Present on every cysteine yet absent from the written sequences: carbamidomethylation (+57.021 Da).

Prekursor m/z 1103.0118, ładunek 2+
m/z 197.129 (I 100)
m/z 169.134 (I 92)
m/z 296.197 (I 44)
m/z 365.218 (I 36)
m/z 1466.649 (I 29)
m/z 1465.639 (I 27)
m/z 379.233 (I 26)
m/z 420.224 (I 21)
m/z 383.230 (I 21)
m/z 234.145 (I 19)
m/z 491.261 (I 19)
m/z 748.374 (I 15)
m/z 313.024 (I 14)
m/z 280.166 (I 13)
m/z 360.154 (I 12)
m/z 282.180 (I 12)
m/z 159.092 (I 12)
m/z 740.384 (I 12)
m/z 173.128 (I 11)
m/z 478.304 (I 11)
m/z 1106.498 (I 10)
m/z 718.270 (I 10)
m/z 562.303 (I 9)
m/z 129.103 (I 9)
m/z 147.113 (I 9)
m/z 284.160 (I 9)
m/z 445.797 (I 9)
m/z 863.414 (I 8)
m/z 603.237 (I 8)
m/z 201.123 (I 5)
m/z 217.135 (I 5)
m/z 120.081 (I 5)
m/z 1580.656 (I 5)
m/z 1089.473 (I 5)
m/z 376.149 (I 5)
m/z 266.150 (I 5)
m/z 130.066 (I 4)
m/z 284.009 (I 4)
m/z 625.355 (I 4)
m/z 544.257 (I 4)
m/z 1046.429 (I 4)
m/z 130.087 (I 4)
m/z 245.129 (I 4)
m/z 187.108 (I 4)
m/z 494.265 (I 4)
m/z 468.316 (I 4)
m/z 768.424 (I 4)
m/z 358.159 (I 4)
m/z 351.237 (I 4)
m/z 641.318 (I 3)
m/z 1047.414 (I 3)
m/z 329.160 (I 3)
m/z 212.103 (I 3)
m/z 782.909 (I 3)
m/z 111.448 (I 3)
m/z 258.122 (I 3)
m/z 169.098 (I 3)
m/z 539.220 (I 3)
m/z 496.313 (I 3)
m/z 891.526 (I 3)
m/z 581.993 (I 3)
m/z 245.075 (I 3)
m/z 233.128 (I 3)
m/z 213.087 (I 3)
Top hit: PVVSIEDPFDQDDWAAWSK (confidence 0.99)
Modifications: none | Formula: C101H141N23O33 | Error: +1.3 ppm | Share of listed intensity explained: 80% | Protein match: Gamma-enolase (ENO2, P09104) | Location: 288-306 | Species: Homo sapiens | Neutral mass: 2204.009 Da | Order not shown by the fragments: P1-V2, P8-D10, Q11-D13
Peak assignments: 147.11 = y1 +K; 234.15 = y2 +S; 420.22 = y3 +W; 491.26 = y4 +A; 562.30 = y5 +A; 748.37 = y6 +W; 1106.50 = y9 +QDD; 1465.64 = y12 +PFD; 1580.66 = y13 +D; 197.13 = b2 +PV; 296.20 = b3 +V; 383.23 = b4 +S; 496.31 = b5 +I; 625.36 = b6 +E; 740.38 = b7 +D; 129.10 = y1-H2O; 130.09 = y1-NH3; 1089.47 = y9-NH3; 365.22 = b4-H2O; 478.30 = b5-H2O; 169.13 = a2; 468.32 = a5; 169.10 = internal VS-H2O; 173.13 = internal SI-CO; 187.11 = internal VS; 201.12 = internal SI; 213.09 = internal DP; 217.14 = internal PF-CO; 245.08 = internal ED; 245.13 = internal PF; 258.12 = internal WA; 329.16 = internal WAA; 358.16 = internal IED; 360.15 = internal DPF; 603.24 = internal PFDQD; 718.27 = internal PFDQDD; 120.08 = immonium F; 159.09 = immonium W; 1466.65 = y12 isotope

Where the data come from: Species of origin: Homo sapiens. Fragmentation was carried out by HCD.